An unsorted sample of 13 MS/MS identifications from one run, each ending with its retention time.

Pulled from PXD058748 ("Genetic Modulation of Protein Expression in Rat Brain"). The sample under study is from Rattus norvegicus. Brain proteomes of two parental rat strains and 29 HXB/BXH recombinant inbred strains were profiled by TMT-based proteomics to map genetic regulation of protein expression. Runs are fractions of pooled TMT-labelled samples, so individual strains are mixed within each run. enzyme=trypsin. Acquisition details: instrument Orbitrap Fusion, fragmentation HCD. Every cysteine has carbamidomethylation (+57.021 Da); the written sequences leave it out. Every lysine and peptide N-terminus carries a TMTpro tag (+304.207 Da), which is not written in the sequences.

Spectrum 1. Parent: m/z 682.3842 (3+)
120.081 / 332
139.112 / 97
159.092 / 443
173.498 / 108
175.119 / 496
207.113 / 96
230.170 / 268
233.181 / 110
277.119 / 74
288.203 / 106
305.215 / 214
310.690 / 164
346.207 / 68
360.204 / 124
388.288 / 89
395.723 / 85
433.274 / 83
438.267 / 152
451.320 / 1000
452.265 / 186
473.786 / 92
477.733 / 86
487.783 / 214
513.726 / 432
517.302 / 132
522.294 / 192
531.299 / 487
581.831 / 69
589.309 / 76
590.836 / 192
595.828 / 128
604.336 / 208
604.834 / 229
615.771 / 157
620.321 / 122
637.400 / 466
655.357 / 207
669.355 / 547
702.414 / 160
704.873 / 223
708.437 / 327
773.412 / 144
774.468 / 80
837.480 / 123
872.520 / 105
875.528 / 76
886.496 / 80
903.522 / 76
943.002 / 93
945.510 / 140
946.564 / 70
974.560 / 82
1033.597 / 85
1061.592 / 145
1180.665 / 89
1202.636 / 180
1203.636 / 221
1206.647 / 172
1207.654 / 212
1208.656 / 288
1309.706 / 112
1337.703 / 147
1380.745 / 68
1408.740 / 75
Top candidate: REEALASFEAWK
How sure: near certain, 99%
Competing matches: n/a
Identified fragments:
451.320: y1
637.400: y2
708.437: y3
837.480: y4
360.204: b3^2
395.723: b4^2
903.522: b5
452.265: b5^2
974.560: b6
487.783: b6^2
1061.592: b7
531.299: b7^2
1208.656: b8
604.834: b8^2
1337.703: b9
669.355: b9^2
1408.740: b10
704.873: b10^2
310.690: y2-NH3^2
346.207: y3-NH3^2
1309.706: y9-NH3
655.357: y9-NH3^2
773.412: b4-NH3
886.496: b5-NH3
522.294: b7-H2O^2
595.828: b8-H2O^2
875.528: a5
946.564: a6
1033.597: a7
1180.665: a8
1380.745: a10
277.119: internal FE
120.081: imm. F
159.092: imm. W
305.215: tag ion
Retention time: 77.1 min

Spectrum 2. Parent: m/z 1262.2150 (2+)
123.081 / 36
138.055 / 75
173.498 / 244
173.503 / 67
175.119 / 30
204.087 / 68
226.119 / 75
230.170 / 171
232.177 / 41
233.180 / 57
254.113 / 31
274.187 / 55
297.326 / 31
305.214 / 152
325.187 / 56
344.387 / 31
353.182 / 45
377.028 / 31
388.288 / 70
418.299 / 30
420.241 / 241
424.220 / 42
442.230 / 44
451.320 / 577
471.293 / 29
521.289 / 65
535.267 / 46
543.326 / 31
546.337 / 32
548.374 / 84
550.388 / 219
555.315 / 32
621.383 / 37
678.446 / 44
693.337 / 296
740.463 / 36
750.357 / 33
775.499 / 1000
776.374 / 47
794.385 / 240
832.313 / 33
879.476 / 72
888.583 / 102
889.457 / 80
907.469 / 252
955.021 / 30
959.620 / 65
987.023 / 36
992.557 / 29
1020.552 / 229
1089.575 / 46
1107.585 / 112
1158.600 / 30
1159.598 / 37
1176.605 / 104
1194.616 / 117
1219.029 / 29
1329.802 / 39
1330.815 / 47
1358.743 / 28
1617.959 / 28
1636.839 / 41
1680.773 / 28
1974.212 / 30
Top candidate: DTGDTILSSPSSVALPQVK
How sure: near certain, 99%
Competing matches: n/a
Identified fragments:
451.320: y1
550.388: y2
678.446: y3
775.499: y4
888.583: y5
959.620: y6
1329.802: y10
420.241: b1
521.289: b2
693.337: b4
794.385: b5
907.469: b6
1020.552: b7
1107.585: b8
1194.616: b9
776.374: b5-H2O
889.457: b6-H2O
1089.575: b8-H2O
1176.605: b9-H2O
879.476: a6
992.557: a7
226.119: internal PQ
325.187: internal PQV
442.230: internal PSSVA
555.315: internal PSSVAL
305.214: tag ion
1330.815: y10 iso1
Retention time: 85.1 min

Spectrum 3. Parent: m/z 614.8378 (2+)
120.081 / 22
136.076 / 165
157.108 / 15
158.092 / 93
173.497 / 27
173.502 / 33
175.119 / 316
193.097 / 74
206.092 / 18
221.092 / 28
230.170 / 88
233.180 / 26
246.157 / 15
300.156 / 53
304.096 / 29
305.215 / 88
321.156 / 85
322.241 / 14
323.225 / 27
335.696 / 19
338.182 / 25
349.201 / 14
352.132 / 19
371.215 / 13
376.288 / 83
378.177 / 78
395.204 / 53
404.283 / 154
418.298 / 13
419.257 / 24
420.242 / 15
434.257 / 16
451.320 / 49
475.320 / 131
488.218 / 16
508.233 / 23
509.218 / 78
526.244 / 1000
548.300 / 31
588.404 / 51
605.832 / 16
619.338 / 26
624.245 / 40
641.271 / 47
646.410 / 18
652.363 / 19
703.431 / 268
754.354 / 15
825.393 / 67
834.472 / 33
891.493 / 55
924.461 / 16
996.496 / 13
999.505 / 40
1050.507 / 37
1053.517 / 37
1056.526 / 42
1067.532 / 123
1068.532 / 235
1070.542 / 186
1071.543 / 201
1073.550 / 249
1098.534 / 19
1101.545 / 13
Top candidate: VAIDMGYR
How sure: near certain, 99%
Competing matches: n/a
Identified fragments:
175.119: y1
338.182: y2
395.204: y3
526.244: y4
641.271: y5
754.354: y6
825.393: y7
404.283: b1
475.320: b2
588.404: b3
703.431: b4
834.472: b5
891.493: b6
157.108: y1-H2O
158.092: y1-NH3
321.156: y2-NH3
378.177: y3-NH3
508.233: y4-H2O
509.218: y4-NH3
624.245: y5-NH3
376.288: a1
605.832: precursor-H2O^2
193.097: internal GY-CO
221.092: internal GY
300.156: internal AID
304.096: internal DMG
352.132: internal MGY
136.076: imm. Y
305.215: tag ion
Retention time: 48.0 min

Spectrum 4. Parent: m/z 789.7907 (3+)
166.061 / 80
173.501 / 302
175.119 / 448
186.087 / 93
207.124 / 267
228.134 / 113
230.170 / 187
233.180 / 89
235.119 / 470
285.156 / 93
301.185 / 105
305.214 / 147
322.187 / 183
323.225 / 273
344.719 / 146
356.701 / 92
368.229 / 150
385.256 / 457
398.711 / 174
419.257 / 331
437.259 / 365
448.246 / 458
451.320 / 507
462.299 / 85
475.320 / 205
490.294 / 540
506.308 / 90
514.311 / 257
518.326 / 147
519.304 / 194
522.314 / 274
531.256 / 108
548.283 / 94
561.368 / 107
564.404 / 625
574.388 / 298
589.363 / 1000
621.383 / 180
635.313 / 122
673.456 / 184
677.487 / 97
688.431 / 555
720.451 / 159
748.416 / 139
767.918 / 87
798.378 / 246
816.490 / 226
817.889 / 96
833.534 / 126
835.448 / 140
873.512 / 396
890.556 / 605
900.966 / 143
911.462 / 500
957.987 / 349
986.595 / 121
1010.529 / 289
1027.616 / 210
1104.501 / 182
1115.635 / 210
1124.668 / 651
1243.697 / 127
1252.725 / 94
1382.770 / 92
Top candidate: NAVVQGLEQPHGLVVHPLR
How sure: near certain, 99%
Competing matches: n/a
Identified fragments:
175.119: y1
385.256: y3
522.314: y4
621.383: y5
720.451: y6
833.534: y7
890.556: y8
1027.616: y9
514.311: y9^2
1124.668: y10
1252.725: y11
419.257: b1
490.294: b2
589.363: b3
688.431: b4
816.490: b5
873.512: b6
986.595: b7
1115.635: b8
1243.697: b9
767.918: b12^2
368.229: y3-NH3
462.299: a2
561.368: a3
186.087: internal QG
207.124: internal PH-CO
228.134: internal VQ
235.119: internal PH
285.156: internal VQG
305.214: tag ion
Retention time: 63.4 min

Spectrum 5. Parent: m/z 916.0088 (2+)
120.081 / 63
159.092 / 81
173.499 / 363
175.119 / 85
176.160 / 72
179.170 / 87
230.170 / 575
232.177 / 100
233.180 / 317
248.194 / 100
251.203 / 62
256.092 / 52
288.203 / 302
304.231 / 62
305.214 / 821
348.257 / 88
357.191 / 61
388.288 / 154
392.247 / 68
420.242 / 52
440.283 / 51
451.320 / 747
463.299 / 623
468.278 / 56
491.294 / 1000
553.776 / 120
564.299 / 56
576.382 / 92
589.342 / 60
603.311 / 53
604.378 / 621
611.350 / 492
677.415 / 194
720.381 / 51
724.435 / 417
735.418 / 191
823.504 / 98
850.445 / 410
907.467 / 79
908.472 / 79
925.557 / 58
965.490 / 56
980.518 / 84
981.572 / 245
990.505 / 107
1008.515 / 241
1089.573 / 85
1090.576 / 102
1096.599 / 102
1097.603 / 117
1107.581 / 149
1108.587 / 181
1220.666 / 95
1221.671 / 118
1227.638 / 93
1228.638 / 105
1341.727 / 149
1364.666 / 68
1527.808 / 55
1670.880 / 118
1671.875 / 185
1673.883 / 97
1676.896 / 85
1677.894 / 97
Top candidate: WLMDGTVLCK
How sure: near certain, 99%
Competing matches: n/a
Identified fragments:
451.320: y1
611.350: y2
724.435: y3
823.504: y4
981.572: y6
1096.599: y7
1227.638: y8
491.294: b1
604.378: b2
735.418: b3
850.445: b4
907.467: b5
1008.515: b6
1107.581: b7
1220.666: b8
990.505: b6-H2O
1089.573: b7-H2O
463.299: a1
576.382: a2
980.518: a6
159.092: imm. W
305.214: tag ion
908.472: b5 iso1
1090.576: b7-H2O iso1
1097.603: y7 iso1
1108.587: b7 iso1
1221.671: b8 iso1
1228.638: y8 iso1
Retention time: 90.9 min

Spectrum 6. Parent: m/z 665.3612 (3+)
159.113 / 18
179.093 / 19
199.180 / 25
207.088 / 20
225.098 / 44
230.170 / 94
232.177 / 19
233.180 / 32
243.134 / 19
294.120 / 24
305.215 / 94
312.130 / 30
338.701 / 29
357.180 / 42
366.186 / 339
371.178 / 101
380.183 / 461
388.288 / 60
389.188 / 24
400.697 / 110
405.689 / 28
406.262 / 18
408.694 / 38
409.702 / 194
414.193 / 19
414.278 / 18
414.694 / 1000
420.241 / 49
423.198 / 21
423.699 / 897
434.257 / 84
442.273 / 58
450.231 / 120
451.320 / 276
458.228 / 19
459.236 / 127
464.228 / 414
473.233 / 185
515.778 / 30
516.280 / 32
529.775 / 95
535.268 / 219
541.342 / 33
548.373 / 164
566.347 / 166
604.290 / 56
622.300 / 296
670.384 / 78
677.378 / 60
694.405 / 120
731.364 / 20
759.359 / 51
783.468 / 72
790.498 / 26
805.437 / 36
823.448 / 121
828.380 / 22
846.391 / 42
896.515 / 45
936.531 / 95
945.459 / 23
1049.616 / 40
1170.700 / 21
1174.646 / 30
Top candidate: DDSHSVILEQDK
How sure: near certain, 99%
Competing matches: n/a
Identified fragments:
451.320: y1
566.347: y2
694.405: y3
823.448: y4
936.531: y5
1049.616: y6
420.241: b1
535.268: b2
622.300: b3
759.359: b4
380.183: b4^2
846.391: b5
423.699: b5^2
945.459: b6
473.233: b6^2
529.775: b7^2
677.378: y3-NH3
338.701: y3-H2O^2
805.437: y4-H2O
604.290: b3-H2O
371.178: b4-H2O^2
828.380: b5-H2O
414.694: b5-H2O^2
464.228: b6-H2O^2
731.364: a4
207.088: internal SH-H2O
225.098: internal SH
243.134: internal LE
294.120: internal SHS-H2O
312.130: internal SHS
305.215: tag ion
Retention time: 33.9 min

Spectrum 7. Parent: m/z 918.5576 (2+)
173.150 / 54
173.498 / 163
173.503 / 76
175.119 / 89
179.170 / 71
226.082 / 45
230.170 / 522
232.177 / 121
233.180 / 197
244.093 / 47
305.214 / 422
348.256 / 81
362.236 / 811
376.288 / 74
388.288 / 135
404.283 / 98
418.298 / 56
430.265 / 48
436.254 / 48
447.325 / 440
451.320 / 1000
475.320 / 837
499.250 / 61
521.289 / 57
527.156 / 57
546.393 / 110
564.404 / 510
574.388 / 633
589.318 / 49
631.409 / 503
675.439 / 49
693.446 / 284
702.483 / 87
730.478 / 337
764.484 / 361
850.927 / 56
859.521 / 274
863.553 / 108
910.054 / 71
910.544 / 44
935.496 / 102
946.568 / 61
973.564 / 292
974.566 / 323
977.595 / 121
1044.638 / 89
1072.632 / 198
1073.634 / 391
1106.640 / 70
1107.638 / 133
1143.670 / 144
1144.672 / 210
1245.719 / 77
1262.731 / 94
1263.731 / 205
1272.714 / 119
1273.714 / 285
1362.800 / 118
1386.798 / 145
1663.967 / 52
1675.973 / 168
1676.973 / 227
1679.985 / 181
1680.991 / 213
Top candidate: GIVGVENVAELK
How sure: near certain, 99%
Competing matches: n/a
Identified fragments:
451.320: y1
564.404: y2
693.446: y3
764.484: y4
863.553: y5
977.595: y6
1106.640: y7
1262.731: y9
362.236: b1
475.320: b2
574.388: b3
631.409: b4
730.478: b5
859.521: b6
973.564: b7
1072.632: b8
1143.670: b9
1272.714: b10
675.439: y3-H2O
447.325: a2
546.393: a3
702.483: a5
1044.638: a8
226.082: internal EN-H2O
244.093: internal EN
305.214: tag ion
974.566: b7 iso1
Retention time: 80.8 min

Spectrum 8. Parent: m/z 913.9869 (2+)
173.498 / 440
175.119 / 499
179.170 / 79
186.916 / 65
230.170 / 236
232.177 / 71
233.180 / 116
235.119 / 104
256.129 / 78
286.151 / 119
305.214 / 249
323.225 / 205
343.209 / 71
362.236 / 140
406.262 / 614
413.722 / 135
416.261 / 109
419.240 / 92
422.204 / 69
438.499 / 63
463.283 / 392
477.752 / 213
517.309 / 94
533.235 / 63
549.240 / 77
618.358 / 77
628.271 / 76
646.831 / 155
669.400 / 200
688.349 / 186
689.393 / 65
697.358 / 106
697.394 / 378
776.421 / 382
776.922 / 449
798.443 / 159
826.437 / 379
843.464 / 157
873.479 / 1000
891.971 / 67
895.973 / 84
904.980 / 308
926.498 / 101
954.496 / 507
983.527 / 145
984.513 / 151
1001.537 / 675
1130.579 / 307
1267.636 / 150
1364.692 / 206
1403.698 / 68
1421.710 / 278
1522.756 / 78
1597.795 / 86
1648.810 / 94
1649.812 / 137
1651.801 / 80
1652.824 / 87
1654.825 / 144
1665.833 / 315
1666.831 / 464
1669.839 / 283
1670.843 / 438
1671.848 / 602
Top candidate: TGPHEQPSATTLQR
How sure: near certain, 99%
Competing matches: n/a
Identified fragments:
175.119: y1
416.261: y3
517.309: y4
618.358: y5
689.393: y6
776.421: y7
873.479: y8
1001.537: y9
1130.579: y10
1267.636: y11
1364.692: y12
1421.710: y13
406.262: b1
463.283: b2
697.394: b4
826.437: b5
954.496: b6
286.151: y2-NH3
983.527: y9-H2O
984.513: y9-NH3
1403.698: y13-H2O
646.831: b10-H2O^2
697.358: b11-H2O^2
669.400: a4
798.443: a5
926.498: a6
904.980: precursor-H2O^2
235.119: internal PH
256.129: internal PSA
305.214: tag ion
Retention time: 16.4 min

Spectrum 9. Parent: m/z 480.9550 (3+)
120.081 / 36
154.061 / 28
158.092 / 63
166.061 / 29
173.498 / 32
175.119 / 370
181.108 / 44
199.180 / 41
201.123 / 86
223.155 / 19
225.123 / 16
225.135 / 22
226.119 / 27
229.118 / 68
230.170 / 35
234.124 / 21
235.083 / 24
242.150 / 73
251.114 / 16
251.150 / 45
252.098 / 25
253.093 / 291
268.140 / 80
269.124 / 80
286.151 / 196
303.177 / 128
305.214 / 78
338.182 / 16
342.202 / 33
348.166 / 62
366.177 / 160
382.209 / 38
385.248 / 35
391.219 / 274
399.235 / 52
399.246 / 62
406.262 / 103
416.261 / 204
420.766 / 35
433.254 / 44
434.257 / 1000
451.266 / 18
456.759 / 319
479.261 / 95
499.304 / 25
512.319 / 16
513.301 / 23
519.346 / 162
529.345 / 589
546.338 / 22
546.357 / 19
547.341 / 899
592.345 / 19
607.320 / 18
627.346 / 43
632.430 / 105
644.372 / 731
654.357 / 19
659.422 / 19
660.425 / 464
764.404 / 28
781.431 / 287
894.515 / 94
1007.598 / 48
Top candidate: ELLHDIIQR
How sure: near certain, 99%
Competing matches: n/a
Identified fragments:
175.119: y1
303.177: y2
416.261: y3
529.345: y4
644.372: y5
781.431: y6
391.219: y6^2
894.515: y7
1007.598: y8
434.257: b1
547.341: b2
660.425: b3
399.246: b4^2
456.759: b5^2
513.301: b6^2
158.092: y1-NH3
286.151: y2-NH3
399.235: y3-NH3
512.319: y4-NH3
627.346: y5-NH3
764.404: y6-NH3
406.262: a1
519.346: a2
632.430: a3
201.123: internal DI-CO
223.155: internal LH-CO
229.118: internal DI
242.150: internal IQ
251.150: internal LH
253.093: internal HD
342.202: internal DII
366.177: internal LHD
479.261: internal LLHD
305.214: tag ion
Retention time: 64.6 min

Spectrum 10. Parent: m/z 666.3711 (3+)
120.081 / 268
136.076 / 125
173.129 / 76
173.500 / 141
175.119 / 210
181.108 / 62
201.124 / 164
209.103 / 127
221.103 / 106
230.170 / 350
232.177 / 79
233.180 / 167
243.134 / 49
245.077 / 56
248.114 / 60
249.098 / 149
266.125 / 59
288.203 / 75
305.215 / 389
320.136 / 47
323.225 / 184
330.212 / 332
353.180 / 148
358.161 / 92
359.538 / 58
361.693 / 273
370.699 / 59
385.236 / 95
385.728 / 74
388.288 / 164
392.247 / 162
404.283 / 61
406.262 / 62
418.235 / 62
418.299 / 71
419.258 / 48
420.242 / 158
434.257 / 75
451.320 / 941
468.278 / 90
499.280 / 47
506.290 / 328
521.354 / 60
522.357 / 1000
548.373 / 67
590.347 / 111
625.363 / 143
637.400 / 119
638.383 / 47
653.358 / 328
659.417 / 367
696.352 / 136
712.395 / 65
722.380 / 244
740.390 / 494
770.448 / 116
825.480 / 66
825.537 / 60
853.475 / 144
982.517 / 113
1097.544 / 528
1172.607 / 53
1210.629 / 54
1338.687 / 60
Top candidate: SNFSLEDIQHAK
How sure: near certain, 99%
Competing matches: n/a
Identified fragments:
451.320: y1
522.357: y2
659.417: y3
330.212: y3^2
392.247: b1
506.290: b2
653.358: b3
740.390: b4
853.475: b5
982.517: b6
1097.544: b7
1210.629: b8
1338.687: b9
770.448: y4-NH3
385.728: y4-NH3^2
722.380: b4-H2O
625.363: a3
712.395: a4
825.480: a5
173.129: internal SL-CO
181.108: internal HA-CO
201.124: internal SL
209.103: internal HA
243.134: internal LE
245.077: internal ED
266.125: internal QH
358.161: internal LED
120.081: imm. F
305.215: tag ion
Retention time: 59.4 min

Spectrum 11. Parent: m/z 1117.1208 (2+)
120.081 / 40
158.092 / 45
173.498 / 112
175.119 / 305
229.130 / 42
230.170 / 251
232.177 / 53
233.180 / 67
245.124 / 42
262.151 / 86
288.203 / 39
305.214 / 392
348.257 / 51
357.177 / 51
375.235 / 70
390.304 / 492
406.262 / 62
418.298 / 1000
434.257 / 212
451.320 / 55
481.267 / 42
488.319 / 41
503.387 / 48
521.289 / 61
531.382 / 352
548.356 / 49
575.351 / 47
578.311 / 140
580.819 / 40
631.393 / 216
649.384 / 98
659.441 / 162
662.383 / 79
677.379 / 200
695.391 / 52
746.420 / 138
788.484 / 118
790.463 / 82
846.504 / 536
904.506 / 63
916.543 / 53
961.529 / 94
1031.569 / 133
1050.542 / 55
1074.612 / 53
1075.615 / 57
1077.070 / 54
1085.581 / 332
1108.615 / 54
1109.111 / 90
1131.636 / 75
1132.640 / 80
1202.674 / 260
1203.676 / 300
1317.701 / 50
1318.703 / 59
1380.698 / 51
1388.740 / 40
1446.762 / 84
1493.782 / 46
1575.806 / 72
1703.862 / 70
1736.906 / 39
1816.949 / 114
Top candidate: IIQEQDAGLDALSSIISR
How sure: near certain, 99%
Competing matches: n/a
Identified fragments:
175.119: y1
262.151: y2
375.235: y3
488.319: y4
575.351: y5
662.383: y6
846.504: y8
961.529: y9
481.267: y9^2
1074.612: y10
1131.636: y11
1202.674: y12
1317.701: y13
418.298: b1
531.382: b2
659.441: b3
788.484: b4
916.543: b5
1031.569: b6
158.092: y1-NH3
245.124: y2-NH3
1085.581: b7-NH3
390.304: a1
503.387: a2
1108.615: precursor-NH3^2
357.177: internal DAGL
305.214: tag ion
1075.615: y10 iso1
1109.111: precursor-NH3^2 iso1
1132.640: y11 iso1
1203.676: y12 iso1
1318.703: y13 iso1
Retention time: 95.7 min

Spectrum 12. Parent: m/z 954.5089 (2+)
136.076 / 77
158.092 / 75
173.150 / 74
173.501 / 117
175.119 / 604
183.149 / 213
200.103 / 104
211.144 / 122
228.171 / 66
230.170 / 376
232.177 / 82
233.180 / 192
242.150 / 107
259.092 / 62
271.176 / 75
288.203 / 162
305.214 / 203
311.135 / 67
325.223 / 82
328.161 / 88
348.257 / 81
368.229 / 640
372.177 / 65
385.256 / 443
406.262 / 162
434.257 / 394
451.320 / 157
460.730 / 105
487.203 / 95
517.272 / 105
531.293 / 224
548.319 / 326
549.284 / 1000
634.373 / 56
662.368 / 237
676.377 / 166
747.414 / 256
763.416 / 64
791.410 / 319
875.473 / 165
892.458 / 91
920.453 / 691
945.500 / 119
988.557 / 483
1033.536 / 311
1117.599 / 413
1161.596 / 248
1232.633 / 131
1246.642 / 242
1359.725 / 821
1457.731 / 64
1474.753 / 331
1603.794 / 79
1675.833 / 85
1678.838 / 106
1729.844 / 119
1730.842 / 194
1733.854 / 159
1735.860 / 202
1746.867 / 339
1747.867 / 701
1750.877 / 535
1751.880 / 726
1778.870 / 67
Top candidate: EDLEELQAQYPIR
How sure: near certain, 99%
Competing matches: n/a
Identified fragments:
175.119: y1
288.203: y2
385.256: y3
548.319: y4
676.377: y5
747.414: y6
875.473: y7
988.557: y8
1117.599: y9
1246.642: y10
1359.725: y11
1474.753: y12
434.257: b1
549.284: b2
662.368: b3
791.410: b4
920.453: b5
1033.536: b6
1161.596: b7
1232.633: b8
158.092: y1-NH3
271.176: y2-NH3
368.229: y3-NH3
531.293: y4-NH3
1457.731: y12-NH3
1603.794: b11-NH3
406.262: a1
634.373: a3
763.416: a4
892.458: a5
945.500: precursor-H2O^2
183.149: internal PI-CO
200.103: internal QA
211.144: internal PI
242.150: internal LQ
259.092: internal EE
328.161: internal QAQ
372.177: internal LEE
487.203: internal DLEE
136.076: imm. Y
305.214: tag ion
Retention time: 70.5 min

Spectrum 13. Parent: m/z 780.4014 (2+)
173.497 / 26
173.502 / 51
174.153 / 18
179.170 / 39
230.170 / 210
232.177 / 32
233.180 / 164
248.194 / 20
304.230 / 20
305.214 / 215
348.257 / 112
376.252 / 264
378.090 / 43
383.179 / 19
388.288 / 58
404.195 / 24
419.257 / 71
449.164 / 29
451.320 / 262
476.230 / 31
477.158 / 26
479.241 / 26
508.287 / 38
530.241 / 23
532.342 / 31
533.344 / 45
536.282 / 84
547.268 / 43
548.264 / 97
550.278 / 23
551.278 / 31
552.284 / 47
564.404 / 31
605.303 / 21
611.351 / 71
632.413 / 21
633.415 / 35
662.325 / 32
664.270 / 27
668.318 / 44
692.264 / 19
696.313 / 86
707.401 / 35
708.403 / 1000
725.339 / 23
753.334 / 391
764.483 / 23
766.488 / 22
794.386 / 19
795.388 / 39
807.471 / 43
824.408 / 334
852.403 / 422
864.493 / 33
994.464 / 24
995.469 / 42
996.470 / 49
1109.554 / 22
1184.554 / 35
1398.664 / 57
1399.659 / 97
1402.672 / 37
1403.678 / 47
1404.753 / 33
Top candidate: ACCGVPCK
How sure: near certain, 99%
Competing matches: n/a
Identified fragments:
451.320: y1
611.351: y2
708.403: y3
807.471: y4
864.493: y5
1184.554: y7
376.252: b1
536.282: b2
696.313: b3
753.334: b4
852.403: b5
348.257: a1
508.287: a2
668.318: a3
725.339: a4
824.408: a5
378.090: internal CCG
477.158: internal CCGV
305.214: tag ion
Retention time: 25.1 min